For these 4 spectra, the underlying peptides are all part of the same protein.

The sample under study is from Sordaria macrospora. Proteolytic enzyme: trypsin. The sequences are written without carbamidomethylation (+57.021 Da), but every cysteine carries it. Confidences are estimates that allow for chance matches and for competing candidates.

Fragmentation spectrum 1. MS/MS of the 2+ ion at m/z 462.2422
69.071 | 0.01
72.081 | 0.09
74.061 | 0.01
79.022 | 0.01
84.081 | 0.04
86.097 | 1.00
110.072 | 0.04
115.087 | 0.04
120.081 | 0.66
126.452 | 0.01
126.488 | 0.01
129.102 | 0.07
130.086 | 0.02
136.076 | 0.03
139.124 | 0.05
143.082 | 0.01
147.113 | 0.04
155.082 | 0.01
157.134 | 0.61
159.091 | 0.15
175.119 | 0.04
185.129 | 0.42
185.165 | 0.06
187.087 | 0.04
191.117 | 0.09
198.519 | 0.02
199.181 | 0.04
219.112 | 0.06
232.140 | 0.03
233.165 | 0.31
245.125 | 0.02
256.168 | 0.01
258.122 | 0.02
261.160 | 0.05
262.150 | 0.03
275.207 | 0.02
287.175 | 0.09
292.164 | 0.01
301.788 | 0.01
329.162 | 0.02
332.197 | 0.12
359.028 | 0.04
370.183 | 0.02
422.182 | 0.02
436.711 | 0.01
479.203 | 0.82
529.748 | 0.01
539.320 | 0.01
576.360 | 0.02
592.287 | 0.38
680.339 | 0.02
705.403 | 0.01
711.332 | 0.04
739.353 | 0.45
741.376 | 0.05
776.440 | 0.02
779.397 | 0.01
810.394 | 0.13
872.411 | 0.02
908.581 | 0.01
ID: LAFIGCSR
Estimated probability: 99%
Competing matches: none found
Peak assignments: 175.119 y1 | 262.150 y2 | 422.182 y3 | 479.203 y4 | 592.287 y5 | 739.353 y6 | 370.183 y6++ | 810.394 y7 | 185.129 b2 | 332.197 b3 | 245.125 y2-NH3 | 157.134 a2 | 191.117 internal AF-CO | 219.112 internal AF | 233.165 internal FI-CO | 261.160 internal FI | 86.097 imm L/I | 120.081 imm F

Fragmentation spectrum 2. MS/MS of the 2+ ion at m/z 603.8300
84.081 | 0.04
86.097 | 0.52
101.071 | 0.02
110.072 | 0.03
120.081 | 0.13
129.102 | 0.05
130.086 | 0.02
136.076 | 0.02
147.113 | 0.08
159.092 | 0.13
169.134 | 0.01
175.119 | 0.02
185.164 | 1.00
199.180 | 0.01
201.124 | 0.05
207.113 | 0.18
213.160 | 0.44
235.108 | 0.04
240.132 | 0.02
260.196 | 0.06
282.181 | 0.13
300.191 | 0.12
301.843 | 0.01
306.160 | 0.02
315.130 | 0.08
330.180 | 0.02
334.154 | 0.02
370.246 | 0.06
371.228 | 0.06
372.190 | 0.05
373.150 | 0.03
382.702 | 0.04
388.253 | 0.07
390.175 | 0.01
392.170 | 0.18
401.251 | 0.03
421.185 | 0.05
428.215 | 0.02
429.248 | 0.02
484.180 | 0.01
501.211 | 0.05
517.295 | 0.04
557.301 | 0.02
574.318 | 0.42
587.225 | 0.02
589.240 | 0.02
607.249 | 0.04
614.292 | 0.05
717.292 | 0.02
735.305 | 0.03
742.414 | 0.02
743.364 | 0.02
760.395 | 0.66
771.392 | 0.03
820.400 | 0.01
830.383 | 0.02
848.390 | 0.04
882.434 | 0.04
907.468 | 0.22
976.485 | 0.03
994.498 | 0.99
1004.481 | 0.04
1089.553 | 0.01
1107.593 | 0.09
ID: VLSFWGEQLK
Estimated probability: 99%
Competing matches: none found
Peak assignments: 147.113 y1 | 260.196 y2 | 388.253 y3 | 517.295 y4 | 574.318 y5 | 760.395 y6 | 907.468 y7 | 994.498 y8 | 1107.593 y9 | 213.160 b2 | 300.191 b3 | 129.102 y1-H2O | 130.086 y1-NH3 | 370.246 y3-H2O | 371.228 y3-NH3 | 743.364 y6-NH3 | 372.190 y6-NH3++ | 976.485 y8-H2O | 282.181 b3-H2O | 429.248 b4-H2O | 185.164 a2 | 201.124 internal LS | 207.113 internal SF-CO | 235.108 internal SF | 306.160 internal FW-CO | 315.130 internal GEQ | 334.154 internal FW | 373.150 internal WGE | 421.185 internal SFW | 428.215 internal GEQL | 501.211 internal WGEQ | 84.081 imm K-NH3 | 86.097 imm L/I | 101.071 imm Q | 120.081 imm F | 159.092 imm W

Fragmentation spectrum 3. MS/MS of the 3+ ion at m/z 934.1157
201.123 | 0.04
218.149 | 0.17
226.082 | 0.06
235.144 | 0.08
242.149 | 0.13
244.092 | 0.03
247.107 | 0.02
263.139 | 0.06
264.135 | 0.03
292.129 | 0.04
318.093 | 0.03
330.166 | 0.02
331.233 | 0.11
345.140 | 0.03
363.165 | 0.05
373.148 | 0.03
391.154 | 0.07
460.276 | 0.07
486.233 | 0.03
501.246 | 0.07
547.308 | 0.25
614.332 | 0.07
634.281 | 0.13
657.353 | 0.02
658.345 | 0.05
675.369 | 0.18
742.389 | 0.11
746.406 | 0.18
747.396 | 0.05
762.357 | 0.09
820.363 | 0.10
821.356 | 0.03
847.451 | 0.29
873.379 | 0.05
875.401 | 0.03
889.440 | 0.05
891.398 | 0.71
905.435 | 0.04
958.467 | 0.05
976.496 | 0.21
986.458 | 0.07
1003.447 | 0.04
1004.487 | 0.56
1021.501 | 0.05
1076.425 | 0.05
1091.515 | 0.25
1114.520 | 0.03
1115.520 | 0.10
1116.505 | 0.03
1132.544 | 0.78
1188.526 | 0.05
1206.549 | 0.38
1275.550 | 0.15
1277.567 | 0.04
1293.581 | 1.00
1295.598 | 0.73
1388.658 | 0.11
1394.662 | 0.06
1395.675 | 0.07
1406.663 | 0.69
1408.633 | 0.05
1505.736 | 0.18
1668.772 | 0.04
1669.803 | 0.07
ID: [Acetyl]-SNFKDWALQYVLSDDETAQSEIAK
Estimated probability: 99%
Competing matches: none found
Peak assignments: 218.149 y2 | 331.233 y3 | 460.276 y4 | 547.308 y5 | 675.369 y6 | 746.406 y7 | 847.451 y8 | 976.496 y9 | 1091.515 y10 | 1206.549 y11 | 1293.581 y12 | 1406.663 y13 | 1505.736 y14 | 1668.772 y15 | 244.092 b2 | 391.154 b3 | 634.281 b5 | 820.363 b6 | 891.398 b7 | 1004.487 b8 | 1132.544 b9 | 1295.598 b10 | 1394.662 b11 | 201.123 y2-NH3 | 657.353 y6-H2O | 658.345 y6-NH3 | 1188.526 y11-H2O | 1275.550 y12-H2O | 1388.658 y13-H2O | 226.082 b2-H2O | 373.148 b3-H2O | 501.246 b4-H2O | 873.379 b7-H2O | 986.458 b8-H2O | 1114.520 b9-H2O | 1115.520 b9-NH3 | 363.165 a3 | 235.144 internal YV-CO | 242.149 internal LQ | 263.139 internal YV | 264.135 internal QY-CO | 292.129 internal QY | 318.093 internal SDD | 330.166 internal SEI | 345.140 internal QSE | 486.233 internal DWAL | 1395.675 b11 13C

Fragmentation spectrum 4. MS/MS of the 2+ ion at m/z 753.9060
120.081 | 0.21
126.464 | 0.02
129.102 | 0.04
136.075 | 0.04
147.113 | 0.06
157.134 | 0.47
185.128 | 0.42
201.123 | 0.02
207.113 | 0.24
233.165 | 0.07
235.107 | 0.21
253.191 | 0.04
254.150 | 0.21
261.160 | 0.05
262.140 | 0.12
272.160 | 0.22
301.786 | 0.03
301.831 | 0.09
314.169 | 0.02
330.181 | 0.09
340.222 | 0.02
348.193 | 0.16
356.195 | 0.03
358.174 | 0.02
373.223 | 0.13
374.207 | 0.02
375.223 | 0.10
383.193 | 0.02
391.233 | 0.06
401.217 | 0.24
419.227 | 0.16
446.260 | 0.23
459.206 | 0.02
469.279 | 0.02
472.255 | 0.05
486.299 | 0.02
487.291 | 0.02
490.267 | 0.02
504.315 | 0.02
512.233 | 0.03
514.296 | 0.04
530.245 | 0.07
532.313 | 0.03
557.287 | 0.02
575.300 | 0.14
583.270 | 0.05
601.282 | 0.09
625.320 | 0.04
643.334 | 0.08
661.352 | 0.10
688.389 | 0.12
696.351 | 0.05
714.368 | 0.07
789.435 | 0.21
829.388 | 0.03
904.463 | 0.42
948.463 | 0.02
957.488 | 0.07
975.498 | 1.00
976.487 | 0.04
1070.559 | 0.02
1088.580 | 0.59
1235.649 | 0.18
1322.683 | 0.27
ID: ALSFLADTLEALDK
Estimated probability: 99%
Competing matches: none found
Peak assignments: 147.113 y1 | 262.140 y2 | 375.223 y3 | 446.260 y4 | 575.300 y5 | 688.389 y6 | 789.435 y7 | 904.463 y8 | 975.498 y9 | 1088.580 y10 | 1235.649 y11 | 1322.683 y12 | 185.128 b2 | 272.160 b3 | 419.227 b4 | 532.313 b5 | 129.102 y1-H2O | 557.287 y5-H2O | 957.488 y9-H2O | 254.150 b3-H2O | 401.217 b4-H2O | 157.134 a2 | 391.233 a4 | 504.315 a5 | 201.123 internal LS | 207.113 internal SF-CO | 233.165 internal FL-CO | 235.107 internal SF | 261.160 internal FL | 314.169 internal LEA | 330.181 internal LSF-H2O | 348.193 internal LSF | 459.206 internal DTLE | 120.081 imm F

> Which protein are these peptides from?
MMS19 nucleotide excision repair protein (SMACR_00240, A0A8S9A410).

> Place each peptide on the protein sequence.
SNFKDWALQYVLSDDETAQSEIAK (2-25), ALSFLADTLEALDK (80-93), LAFIGCSR (608-615), VLSFWGEQLK (888-897).

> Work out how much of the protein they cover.
Of 1170 residues, they cover 56 (5%).